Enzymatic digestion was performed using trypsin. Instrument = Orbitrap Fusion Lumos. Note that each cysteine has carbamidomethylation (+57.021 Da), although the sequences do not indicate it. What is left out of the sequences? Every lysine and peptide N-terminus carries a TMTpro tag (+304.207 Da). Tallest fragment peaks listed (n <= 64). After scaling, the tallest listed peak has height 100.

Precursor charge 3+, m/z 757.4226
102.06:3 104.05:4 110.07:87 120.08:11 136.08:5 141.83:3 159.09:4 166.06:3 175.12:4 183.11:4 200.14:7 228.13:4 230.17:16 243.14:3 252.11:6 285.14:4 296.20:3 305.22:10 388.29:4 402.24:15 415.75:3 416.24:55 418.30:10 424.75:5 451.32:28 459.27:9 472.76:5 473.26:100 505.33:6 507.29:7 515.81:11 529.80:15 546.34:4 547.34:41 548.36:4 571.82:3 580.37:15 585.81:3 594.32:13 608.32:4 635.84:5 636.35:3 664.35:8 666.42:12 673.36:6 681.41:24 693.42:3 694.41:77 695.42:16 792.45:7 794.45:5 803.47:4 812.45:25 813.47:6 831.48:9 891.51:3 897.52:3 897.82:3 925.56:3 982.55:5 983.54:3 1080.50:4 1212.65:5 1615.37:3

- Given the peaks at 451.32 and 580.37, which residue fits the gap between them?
  Observed difference: 129.05. Matching residue: glutamate (E). Residue mass: 129.04.

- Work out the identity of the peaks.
  y1 +K at 451.32 | y2 +E at 580.37 | y3 +T at 681.41 | y4 +M at 812.45 | y6 +GI at 982.55 | y8 +ET at 1212.65 | b1 +L at 418.30 | b2 +E at 547.34 | b3 +F at 694.41 | b4 +H at 831.48 | b4 2+ at 416.24 | b5 2+ +N at 473.26 | b6 2+ +I at 529.80 | b7 2+ +E at 594.32 | b9 2+ +TG at 673.36 | y4-H2O at 794.45 | b4-H2O at 813.47 | b7-NH3 2+ at 585.81 | b8-H2O 2+ at 635.84 | b9-H2O 2+ at 664.35 | a3 at 666.42 | a4 at 803.47 | internal NI-CO at 200.14 | internal NI at 228.13 | internal IE at 243.14 | internal HN at 252.11 | internal FH at 285.14 | imm E at 102.06 | imm M at 104.05 | imm H at 110.07 | imm F at 120.08 | tag ion at 305.22

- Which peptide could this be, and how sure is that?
  LEFHNIETGIMTEK
Reliability: high, 99%

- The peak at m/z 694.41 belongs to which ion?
  The ion b3 gives the peak at m/z 694.41; it corresponds to the first 3 residues (LEF), charge 1+.

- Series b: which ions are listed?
  b1, b2, b3, b4, b5, b6, b7 and b9.

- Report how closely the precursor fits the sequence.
  By calculation the m/z is 757.4164, which means an error of +8.2 ppm.

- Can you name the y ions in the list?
  y1, y2, y3, y4, y6 and y8.